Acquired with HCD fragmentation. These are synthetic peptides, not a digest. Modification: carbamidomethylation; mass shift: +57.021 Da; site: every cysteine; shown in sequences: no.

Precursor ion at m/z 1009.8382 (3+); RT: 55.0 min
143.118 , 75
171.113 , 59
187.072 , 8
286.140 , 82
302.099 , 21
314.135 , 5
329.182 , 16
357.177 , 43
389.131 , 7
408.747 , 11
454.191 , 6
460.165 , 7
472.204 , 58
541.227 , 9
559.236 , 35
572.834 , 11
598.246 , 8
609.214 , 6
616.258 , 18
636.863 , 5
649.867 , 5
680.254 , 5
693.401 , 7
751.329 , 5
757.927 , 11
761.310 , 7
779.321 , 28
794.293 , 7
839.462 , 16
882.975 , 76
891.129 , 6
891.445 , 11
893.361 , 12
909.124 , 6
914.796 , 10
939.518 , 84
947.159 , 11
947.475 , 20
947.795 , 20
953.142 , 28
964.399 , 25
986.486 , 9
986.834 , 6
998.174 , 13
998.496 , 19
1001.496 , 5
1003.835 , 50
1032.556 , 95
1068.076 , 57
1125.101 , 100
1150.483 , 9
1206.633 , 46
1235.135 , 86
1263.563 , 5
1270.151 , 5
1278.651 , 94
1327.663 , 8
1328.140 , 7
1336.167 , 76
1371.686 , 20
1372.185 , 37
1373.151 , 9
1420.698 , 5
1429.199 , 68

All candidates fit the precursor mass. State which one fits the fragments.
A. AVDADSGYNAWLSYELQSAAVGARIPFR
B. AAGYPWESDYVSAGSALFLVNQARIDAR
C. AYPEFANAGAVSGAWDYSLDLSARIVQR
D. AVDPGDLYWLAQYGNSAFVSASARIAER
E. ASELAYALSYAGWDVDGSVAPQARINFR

(A)
How many b and y ions match? 28 for A, 0 for B, 0 for C, 4 for D and 1 for E.

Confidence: 99%
Fragment ions:
ion	m/z
y7^2	408.75
y11^2	572.83
y12^2 +Q	636.86
y13^2 +L	693.40
y14^2 +E	757.93
y15^2 +Y	839.46
y16^2 +S	882.98
y17^2 +L	939.52
y18^2 +W	1032.56
y19^2 +A	1068.08
y20^2 +N	1125.10
y21^2 +Y	1206.63
y22^2 +G	1235.14
y23^2 +S	1278.65
y24^2 +D	1336.17
y25^2 +A	1371.69
y25^3	914.80
y26^2 +D	1429.20
y26^3	953.14
b2 +AV	171.11
b3 +D	286.14
b4 +A	357.18
b5 +D	472.20
b6 +S	559.24
b7 +G	616.26
b8 +Y	779.32
b9 +N	893.36
b10 +A	964.40
b11 +W	1150.48
b12 +L	1263.56
y23-17^2	1270.15
y24-17^2	1327.66
y26-17^2	1420.70
b5-18	454.19
b6-18	541.23
b7-18	598.25
b8-18	761.31
a2	143.12
a4	329.18
a8	751.33
precursor-18^3	1003.84
int. DA	187.07
int. DAD	302.10
int. DADS	389.13
y25^2 isotope	1372.19